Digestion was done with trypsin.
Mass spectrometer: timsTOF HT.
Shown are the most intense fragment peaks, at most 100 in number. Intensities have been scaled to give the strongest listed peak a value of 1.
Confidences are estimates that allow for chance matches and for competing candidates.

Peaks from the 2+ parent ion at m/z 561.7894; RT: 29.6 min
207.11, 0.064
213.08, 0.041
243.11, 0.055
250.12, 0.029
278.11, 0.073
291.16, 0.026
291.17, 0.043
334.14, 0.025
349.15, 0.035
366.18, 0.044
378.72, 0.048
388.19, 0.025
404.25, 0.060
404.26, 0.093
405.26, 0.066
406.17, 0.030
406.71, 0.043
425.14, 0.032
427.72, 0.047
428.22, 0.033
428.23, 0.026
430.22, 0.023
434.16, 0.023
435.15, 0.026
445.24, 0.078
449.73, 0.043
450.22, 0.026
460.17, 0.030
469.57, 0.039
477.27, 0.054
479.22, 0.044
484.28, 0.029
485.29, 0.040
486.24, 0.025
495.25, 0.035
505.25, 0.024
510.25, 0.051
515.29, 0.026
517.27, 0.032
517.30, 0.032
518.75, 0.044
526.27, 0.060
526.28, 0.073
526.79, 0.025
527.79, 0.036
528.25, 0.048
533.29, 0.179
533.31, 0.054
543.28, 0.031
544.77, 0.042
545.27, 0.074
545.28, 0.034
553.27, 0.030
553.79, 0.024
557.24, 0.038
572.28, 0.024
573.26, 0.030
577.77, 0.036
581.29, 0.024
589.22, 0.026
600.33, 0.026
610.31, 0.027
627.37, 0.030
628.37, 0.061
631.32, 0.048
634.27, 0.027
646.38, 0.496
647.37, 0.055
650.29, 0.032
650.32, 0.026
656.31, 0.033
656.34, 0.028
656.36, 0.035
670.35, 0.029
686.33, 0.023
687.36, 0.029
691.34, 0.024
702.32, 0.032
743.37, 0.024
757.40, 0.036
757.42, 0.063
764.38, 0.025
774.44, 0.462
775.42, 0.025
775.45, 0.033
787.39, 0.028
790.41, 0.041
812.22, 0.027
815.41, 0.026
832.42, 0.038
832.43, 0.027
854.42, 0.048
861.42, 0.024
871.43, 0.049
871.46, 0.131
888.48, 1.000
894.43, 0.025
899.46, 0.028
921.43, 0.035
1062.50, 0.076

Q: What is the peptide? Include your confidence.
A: AYNQLEIGSK
Confidence in the match: 0.99

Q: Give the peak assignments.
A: 888.48 -> y8; 646.38 -> y6; 774.44 -> y7; 533.29 -> y5; 871.46 -> y8-NH3; 207.11 -> a2; 628.37 -> y6-H2O; 526.27 -> y9^2+; 404.25 -> y4; 243.11 -> internal NQ; 871.43 -> b8-H2O; 378.72 -> y7-H2O^2+; 291.17 -> y3; 832.42 -> b7; 757.40 -> y7-NH3; 349.15 -> b3; 517.27 -> y9-H2O^2+; 702.32 -> b6-NH3; 573.26 -> b5-NH3; 406.17 -> internal YNQ; 484.28 -> internal QLEI; 515.29 -> y5-H2O; 815.41 -> b7-NH3; 572.28 -> b5-H2O

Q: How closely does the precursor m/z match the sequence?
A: The theoretical m/z is 561.7931, which gives an error of -6.6 ppm.